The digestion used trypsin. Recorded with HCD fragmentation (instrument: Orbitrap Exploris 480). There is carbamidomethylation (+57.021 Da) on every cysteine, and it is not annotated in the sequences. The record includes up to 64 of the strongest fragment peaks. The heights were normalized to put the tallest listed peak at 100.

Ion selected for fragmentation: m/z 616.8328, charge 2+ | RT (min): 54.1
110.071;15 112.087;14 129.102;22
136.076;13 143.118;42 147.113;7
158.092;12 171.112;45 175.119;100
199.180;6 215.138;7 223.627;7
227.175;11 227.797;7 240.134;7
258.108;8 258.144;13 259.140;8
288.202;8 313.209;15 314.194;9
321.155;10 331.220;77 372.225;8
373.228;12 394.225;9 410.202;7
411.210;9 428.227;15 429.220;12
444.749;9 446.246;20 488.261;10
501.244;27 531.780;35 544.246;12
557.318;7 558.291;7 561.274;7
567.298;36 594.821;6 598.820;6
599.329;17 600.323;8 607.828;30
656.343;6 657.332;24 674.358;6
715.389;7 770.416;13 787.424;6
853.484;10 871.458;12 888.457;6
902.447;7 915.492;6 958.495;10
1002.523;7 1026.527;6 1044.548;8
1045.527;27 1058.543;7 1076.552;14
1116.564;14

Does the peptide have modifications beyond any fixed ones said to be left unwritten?
None.

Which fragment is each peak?
immonium R-NH3 at 112.087; a2 at 143.118; y1-NH3 at 158.092; b2 at 171.112; y1 at 175.119; LL-CO internal at 199.180; TL internal at 215.138; LL internal at 227.175; b3-H2O at 240.134; b3 at 258.144; y2-H2O at 313.209; y2-NH3 at 314.194; y2 at 331.220; y6^2+ at 394.225; y3-NH3 at 429.220; y7^2+ at 444.749; y3 at 446.246; y8^2+ at 488.261; y9^2+ at 531.780; y4-NH3 at 544.246; y10-H2O^2+ at 558.291; y4 at 561.274; y10^2+ at 567.298; p-H2O^2+ at 607.828; y5-H2O at 656.343; y5-NH3 at 657.332; y5 at 674.358; y6-NH3 at 770.416; b8 at 787.424; y7-NH3 at 871.458; b9 at 902.447; y8-NH3 at 958.495; y9-H2O at 1044.548; y9-NH3 at 1045.527; b10 at 1058.543; y10-NH3 at 1116.564

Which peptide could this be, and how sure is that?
{"VASSTLLDDRR": 0.99}

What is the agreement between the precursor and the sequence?
The computed m/z is 616.8333; the error is therefore -0.8 ppm.

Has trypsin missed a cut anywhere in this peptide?
n = 1; after R10.